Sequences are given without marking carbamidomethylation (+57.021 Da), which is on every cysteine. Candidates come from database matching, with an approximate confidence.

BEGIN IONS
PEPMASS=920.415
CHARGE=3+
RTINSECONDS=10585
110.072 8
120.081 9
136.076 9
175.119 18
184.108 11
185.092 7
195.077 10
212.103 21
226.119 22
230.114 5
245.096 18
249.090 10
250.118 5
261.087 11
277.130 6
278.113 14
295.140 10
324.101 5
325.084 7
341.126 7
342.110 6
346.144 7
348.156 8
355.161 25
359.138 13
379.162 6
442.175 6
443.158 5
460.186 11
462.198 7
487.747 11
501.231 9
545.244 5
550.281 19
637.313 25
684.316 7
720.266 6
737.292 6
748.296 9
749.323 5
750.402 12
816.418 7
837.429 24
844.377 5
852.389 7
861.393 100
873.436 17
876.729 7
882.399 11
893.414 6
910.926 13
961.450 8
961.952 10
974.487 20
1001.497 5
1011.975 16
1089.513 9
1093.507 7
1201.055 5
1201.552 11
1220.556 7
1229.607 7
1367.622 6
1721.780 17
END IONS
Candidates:
  NPM[Oxidation]TNYTTVPQEFMDHSISPFMR: 99%
Molecular formula: C120H179N31O38S3 | Monoisotopic mass: 2758.2189 Da | Bonds covered: 18 of 22 | From protein: Sulfotransferase 1A1 (SULT1A1, P50225) | Species: Homo sapiens | Observed mass: 2758.223 Da
Identified fragments:
175.119	y1
550.281	y4
637.313	y5
750.402	y6
837.429	y7
974.487	y8
487.747	y8^2+
1089.513	y9
1220.556	y10
1367.622	y11
684.316	y11^2+
1721.780	y14
861.393	y14^2+
910.926	y15^2+
961.450	y16^2+
1011.975	y17^2+
1093.507	y18^2+
1201.055	y20^2+
882.399	y22^3+
212.103	b2
359.138	b3
460.186	b4
737.292	b6
852.389	y14-H2O^2+
195.077	b2-NH3
295.140	b3-CH4SO
341.126	b3-H2O
342.110	b3-NH3
442.175	b4-H2O
443.158	b4-NH3
720.266	b6-NH3
184.108	a2
185.092	internal SP
226.119	internal PQ
245.096	internal PM[Oxidation]
249.090	internal M[Oxidation]T
250.118	internal NY-CO
278.113	internal NY
346.144	internal PM[Oxidation]T
355.161	internal PQE
379.162	internal TNY
748.296	internal PQEFMD
110.072	Imm-H
120.081	Imm-F
136.076	Imm-Y
961.952	y16^2+ M+1
1201.552	y20^2+ M+1

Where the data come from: The sample under study is from Homo sapiens. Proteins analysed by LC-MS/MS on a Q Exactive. The sample: method: Q Exactive, LC-MS/MS. Digestion: trypsin. Fragmentation = HCD.